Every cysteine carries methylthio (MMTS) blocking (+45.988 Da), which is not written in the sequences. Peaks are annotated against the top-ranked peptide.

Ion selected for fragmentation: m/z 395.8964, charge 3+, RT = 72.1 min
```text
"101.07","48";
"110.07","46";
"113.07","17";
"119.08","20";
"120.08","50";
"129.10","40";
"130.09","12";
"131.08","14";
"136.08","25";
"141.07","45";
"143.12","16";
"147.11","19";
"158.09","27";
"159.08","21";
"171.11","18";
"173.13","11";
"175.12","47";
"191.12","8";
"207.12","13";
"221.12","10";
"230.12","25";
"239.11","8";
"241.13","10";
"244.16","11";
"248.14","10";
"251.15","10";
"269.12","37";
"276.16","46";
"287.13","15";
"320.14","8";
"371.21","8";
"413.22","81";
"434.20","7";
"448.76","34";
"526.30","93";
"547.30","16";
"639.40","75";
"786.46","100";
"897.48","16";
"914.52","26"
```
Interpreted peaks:
immonium Q 101.07
immonium H 110.07
immonium F 120.08
a2 143.12
y1-NH3 158.09
b2 171.11
y1 175.12
y3^2+ 207.12
internal HT 239.11
a3 244.16
internal LH 251.15
internal GTQ-H2O 269.12
y2 276.16
internal GTQ 287.13
y3 413.22
internal GTQF 434.20
y7-H2O^2+ 448.76
y4 526.30
b5 547.30
y5 639.40
y6 786.46
y7-NH3 897.48
y7 914.52
ID: IGTQFLLHTR, probability 0.99
Formula: C54H88N16O14
Theoretical neutral mass: 1184.6666 Da
Error: +0.7 ppm
Matched intensity: 74%
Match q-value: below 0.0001
Measured neutral mass: 1184.667 Da

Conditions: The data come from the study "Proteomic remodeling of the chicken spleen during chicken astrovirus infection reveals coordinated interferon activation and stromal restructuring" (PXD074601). The sample originates from Gallus gallus. Digestion enzyme: trypsin. The peptides were measured on Q Exactive.